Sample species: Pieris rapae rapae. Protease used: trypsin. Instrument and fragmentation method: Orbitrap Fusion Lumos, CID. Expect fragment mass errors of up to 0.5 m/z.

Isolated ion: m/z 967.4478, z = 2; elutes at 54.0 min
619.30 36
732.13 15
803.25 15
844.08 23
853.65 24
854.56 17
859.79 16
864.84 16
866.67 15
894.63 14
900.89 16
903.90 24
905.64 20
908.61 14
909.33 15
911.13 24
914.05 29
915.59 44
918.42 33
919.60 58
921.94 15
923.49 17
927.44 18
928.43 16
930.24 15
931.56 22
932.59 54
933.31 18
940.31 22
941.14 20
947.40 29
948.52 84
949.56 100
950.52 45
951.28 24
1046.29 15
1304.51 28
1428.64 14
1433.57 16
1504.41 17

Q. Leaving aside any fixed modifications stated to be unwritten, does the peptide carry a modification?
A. No reportable modification.

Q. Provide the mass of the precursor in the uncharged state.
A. 1932.881 Da, found by subtracting 1.00728 from the m/z and multiplying the difference by 2.

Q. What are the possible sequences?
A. ATEEAQEENEALLETEK
How sure: 99%

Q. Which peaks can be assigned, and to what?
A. 619.30 y5, 803.25 y7, 932.59 y8, 1046.29 y9, 1304.51 y11, 1428.64 b13

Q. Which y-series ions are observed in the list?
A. y5, y7, y8, y9 and y11.

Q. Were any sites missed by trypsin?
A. Zero missed sites.

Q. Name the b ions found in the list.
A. b13.

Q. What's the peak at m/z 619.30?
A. m/z 619.30 corresponds to y5, i.e. the last 5 residues (LETEK), charge 1+.